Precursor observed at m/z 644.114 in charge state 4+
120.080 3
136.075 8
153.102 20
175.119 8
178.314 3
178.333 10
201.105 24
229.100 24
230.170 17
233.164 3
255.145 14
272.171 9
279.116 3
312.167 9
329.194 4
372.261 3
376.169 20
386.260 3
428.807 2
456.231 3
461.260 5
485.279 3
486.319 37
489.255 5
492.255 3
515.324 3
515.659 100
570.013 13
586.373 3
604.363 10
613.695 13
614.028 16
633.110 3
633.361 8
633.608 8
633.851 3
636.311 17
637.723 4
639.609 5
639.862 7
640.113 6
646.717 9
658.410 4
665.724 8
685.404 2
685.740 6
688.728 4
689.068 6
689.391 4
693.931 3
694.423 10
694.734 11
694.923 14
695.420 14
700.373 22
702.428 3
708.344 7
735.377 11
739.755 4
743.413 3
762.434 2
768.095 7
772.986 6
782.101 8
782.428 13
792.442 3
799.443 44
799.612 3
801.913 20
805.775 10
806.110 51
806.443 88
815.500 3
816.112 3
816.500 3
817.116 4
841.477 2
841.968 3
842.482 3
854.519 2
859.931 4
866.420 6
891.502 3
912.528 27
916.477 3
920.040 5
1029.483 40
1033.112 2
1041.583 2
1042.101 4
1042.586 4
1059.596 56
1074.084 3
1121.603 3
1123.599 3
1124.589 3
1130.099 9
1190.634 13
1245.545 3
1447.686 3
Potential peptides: {"[+229.1629]-GVK[+229.1629]IDK[+229.1629]TDYMVGSYGPR": "99%"}
Monoisotopic mass: 2572.4292 Da | Explained intensity: 40% | Bond coverage: 14 of 16 | Taxon: Homo sapiens | Precursor neutral mass: 2572.427 Da | Order not fixed by the main ion series: G1-V2, T7-D8
Fragment matches:
imm. Y	136.08
y1	175.12
cleaved tag	230.17
y2-17	255.15
y2	272.17
y3-17	312.17
y3	329.19
b3^2+	372.26
b2	386.26
b4^2+	428.81
b5^2+	486.32
y4	492.26
b8^3+	515.66
b9^3+	570.01
internal K[+229.1629]ID	586.37
b10^3+	613.70
b10^3+ isotope	614.03
y6	636.31
precursor-18^4+	639.61
precursor-17^4+	639.86
precursor-17^4+ isotope	640.11
b11^3+	646.72
b12^3+	665.72
b13^3+	694.73
y7	735.38
b15^3+	768.10
b8^2+	772.99
y12^2+	801.91
b9^2+	854.52
y8	866.42
b10^2+	920.04
y9	1029.48
y11	1245.55

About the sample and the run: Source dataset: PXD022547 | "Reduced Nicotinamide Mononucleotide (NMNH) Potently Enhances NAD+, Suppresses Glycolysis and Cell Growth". The sample analysed here came from Homo sapiens. Recorded for this sample: material: cultured cells. The digest was prepared with trypsin. Spectra were recorded on Orbitrap Fusion Lumos using HCD fragmentation.